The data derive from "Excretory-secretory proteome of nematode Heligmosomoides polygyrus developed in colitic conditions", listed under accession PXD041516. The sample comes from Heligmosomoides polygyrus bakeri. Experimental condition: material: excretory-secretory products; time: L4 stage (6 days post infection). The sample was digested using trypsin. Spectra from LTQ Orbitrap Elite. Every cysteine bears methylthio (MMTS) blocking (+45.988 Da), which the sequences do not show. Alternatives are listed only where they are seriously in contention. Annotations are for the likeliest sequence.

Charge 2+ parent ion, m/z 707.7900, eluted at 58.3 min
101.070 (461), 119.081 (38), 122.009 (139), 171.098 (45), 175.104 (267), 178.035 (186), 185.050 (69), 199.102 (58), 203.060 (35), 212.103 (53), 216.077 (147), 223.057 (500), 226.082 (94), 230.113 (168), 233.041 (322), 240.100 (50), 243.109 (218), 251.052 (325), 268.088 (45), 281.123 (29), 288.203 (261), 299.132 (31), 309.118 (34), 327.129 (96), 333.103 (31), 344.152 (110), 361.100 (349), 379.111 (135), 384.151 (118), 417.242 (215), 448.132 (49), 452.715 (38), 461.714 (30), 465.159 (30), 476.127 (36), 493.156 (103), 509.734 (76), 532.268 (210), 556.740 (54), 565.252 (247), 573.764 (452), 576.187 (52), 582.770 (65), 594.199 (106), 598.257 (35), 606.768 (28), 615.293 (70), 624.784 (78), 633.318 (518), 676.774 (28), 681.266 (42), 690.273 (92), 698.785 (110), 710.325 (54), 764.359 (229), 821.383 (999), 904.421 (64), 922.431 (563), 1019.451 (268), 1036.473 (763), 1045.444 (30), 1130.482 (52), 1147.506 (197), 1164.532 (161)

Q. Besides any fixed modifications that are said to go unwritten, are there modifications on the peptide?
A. No, nothing to report.

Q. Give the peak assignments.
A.
288.203: y2 +LR
417.242: y3 +E
532.268: y4 +D
633.318: y5 +T
764.359: y6 +M
821.383: y7 +G
922.431: y8 +T
461.714: y8++
1036.473: y9 +N
1164.532: y10 +Q
582.770: y10++
251.052: b2 +CT
379.111: b3 +Q
493.156: b4 +N
594.199: b5 +T
904.421: y8-H2O
452.715: y8-H2O++
1019.451: y9-NH3
509.734: y9-H2O++
1147.506: y10-NH3
573.764: y10-H2O++
624.784: y11-NH3++
233.041: b2-H2O
361.100: b3-H2O
476.127: b4-NH3
576.187: b5-H2O
122.009: a1
223.057: a2
465.159: a4
698.785: prec-H2O++
212.103: int. TQ-H2O
230.113: int. TQ
243.109: int. QN
101.070: immonium Q

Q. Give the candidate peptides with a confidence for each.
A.
1. CTQNTGMTDELR, firm

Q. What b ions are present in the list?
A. b2, b3, b4 and b5.

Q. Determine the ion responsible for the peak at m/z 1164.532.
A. m/z 1164.532: y10, the last 10 residues (QNTGMTDELR), charge 1+.